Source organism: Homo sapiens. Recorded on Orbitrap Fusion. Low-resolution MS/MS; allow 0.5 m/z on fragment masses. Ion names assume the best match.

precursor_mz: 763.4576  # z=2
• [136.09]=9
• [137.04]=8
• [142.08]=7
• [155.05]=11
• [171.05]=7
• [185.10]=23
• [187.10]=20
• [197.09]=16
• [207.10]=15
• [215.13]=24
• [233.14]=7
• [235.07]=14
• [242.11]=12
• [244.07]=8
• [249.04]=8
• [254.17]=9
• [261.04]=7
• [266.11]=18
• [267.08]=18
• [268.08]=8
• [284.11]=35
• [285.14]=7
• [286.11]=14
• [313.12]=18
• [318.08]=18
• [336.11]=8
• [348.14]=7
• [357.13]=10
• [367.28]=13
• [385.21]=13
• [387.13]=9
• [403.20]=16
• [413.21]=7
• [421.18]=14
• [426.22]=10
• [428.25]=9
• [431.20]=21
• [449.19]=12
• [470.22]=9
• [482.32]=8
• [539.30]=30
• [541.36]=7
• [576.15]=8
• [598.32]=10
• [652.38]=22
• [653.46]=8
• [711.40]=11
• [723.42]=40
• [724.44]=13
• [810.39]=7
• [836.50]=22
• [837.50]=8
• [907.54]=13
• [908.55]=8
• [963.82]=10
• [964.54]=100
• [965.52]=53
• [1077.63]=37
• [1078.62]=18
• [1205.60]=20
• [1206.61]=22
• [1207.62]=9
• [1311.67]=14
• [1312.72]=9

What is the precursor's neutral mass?
1524.901 Da. Working: subtract the proton mass 1.00728 from the m/z, then multiply by 2.

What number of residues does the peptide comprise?
15 residues in total.

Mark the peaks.
155.05 is y1, 187.10 is a2, 197.09 is b2-H2O, 215.13 is b2, 254.17 is y2, 284.11 is b3-H2O, 367.28 is y3, 421.18 is a4, 431.20 is b4-H2O, 449.19 is b4, 482.32 is y4, 539.30 is y5, 652.38 is y6, 653.46 is y6 isotope, 723.42 is y7, 724.44 is y7 isotope, 836.50 is y8, 837.50 is y8 isotope, 907.54 is y9, 908.55 is y9 isotope, 964.54 is y10, 965.52 is y10 isotope, 1077.63 is y11, 1078.62 is y11 isotope, 1311.67 is y13, 1312.72 is y13 isotope

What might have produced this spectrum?
LTSFIGAIAIGDLVK[Label:13C(6)15N(2)]
Posterior probability: 0.99

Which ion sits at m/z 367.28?
Identity of m/z 367.28: y3 - the last 3 residues (LVK), charge 1+.

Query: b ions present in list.
b2 and b4.